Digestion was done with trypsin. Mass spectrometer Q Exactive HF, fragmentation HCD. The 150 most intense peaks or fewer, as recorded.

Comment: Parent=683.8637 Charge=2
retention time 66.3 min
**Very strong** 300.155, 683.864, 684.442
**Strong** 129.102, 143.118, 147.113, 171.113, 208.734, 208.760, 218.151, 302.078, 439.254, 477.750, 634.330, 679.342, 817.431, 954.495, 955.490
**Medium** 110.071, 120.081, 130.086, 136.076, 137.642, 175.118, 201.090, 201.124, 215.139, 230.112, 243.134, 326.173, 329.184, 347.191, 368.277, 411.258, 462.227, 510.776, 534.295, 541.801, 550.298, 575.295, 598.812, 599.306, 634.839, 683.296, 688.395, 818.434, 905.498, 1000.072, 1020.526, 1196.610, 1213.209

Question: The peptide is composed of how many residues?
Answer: The peptide is 12 residues long.

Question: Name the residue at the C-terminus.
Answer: Lysine, K.

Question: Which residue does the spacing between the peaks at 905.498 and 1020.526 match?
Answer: The match is aspartate (D): gap 115.028, residue mass 115.027.

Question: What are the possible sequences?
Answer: VAEIHELIDEAK (0.99)

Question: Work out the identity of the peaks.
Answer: 147.113 y1+ | 218.151 y2+ | 347.191 y3+ | 462.227 y4+ | 575.295 y5+ | 688.395 y6+ | 817.431 y7+ | 954.495 y8+ | 477.750 y8++ | 534.295 y9++ | 1196.610 y10+ | 598.812 y10++ | 634.330 y11++ | 171.113 b2+ | 300.155 b3+ | 550.298 b5+ | 679.342 b6+ | 905.498 b8+ | 1020.526 b9+ | 510.776 b9++ | 129.102 y1-H2O+ | 130.086 y1-NH3+ | 201.124 y2-NH3+ | 329.184 y3-H2O+ | 143.118 a2+ | 683.864 prec++ | 215.139 EI-CO internal | 243.134 EI internal | 110.071 imm. H | 818.434 y7+ 13C